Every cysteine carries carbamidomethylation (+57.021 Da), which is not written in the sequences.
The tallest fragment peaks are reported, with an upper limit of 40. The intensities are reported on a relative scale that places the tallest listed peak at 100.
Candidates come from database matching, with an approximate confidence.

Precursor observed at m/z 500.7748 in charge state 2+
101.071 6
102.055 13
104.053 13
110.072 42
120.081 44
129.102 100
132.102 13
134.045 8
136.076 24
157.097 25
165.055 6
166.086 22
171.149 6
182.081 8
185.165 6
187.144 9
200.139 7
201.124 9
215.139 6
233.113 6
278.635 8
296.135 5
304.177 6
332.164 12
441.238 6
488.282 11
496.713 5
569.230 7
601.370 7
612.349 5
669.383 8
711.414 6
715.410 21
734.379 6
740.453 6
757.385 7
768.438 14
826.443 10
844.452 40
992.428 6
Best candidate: GVENLRVVD, probability 0.99
Monoisotopic mass: 999.5349 Da
Precursor error: +0.1 ppm
Bonds covered: 6 of 8
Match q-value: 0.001
Protein match: Choline dehydrogenase, mitochondrial (CHDH, Q8NE62)
Protein's organism: Homo sapiens
Measured neutral mass: 999.535 Da
Cleavage: one end was not made by the enzyme
Assignments: y1 (134.045), y2 (233.113), y4 (488.282), y5 (601.370), y6 (715.410), y7 (844.452), b2 (157.097), b7 (768.438), y7-18 (826.443), a2 (129.102), immonium E (102.055)

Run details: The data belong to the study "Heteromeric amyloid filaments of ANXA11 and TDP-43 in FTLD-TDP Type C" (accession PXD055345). Sample species: Homo sapiens. Conditions of this sample: material: prefrontal cortex, sarkosyl-insoluble filament extract; clinical group: FTLD-TDP type C; extract: sarkosyl-insoluble, chymotrypsin digest; fraction: 1. The digest was prepared with chymotrypsin. These are HCD spectra acquired on Q Exactive Plus.